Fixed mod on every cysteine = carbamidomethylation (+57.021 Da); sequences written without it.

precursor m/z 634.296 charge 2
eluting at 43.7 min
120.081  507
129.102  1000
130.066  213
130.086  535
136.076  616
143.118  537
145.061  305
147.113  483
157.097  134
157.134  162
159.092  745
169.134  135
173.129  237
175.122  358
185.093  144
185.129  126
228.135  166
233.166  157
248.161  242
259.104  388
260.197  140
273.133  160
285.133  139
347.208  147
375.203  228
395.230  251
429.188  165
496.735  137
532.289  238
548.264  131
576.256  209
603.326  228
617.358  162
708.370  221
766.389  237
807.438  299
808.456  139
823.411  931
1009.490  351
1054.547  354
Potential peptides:
  SGNWGYAHFTK 99%
Molecular formula: C59H78N16O16
Monoisotopic mass: 1266.5782 Da
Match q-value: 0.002
Termini: one end was not made by the enzyme
Residues whose order the peaks leave open: S1-G2
What each peak is:
147.11: y1
248.16: y2
395.23: y3
532.29: y4
603.33: y5
766.39: y6
823.41: y7
1009.49: y8
145.06: b2
259.10: b3
129.10: y1-H2O
130.09: y1-NH3
496.74: y8-NH3^2
285.13: HF internal
429.19: GYAH internal
120.08: imm F
136.08: imm Y
159.09: imm W

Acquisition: Conditions of this sample: organism: Metallosphaera javensis; material: whole cells; treatment: none (host monoculture). Peptides were generated by digestion with trypsin. Precursors were fragmented using HCD; instrument: Orbitrap Exploris 480.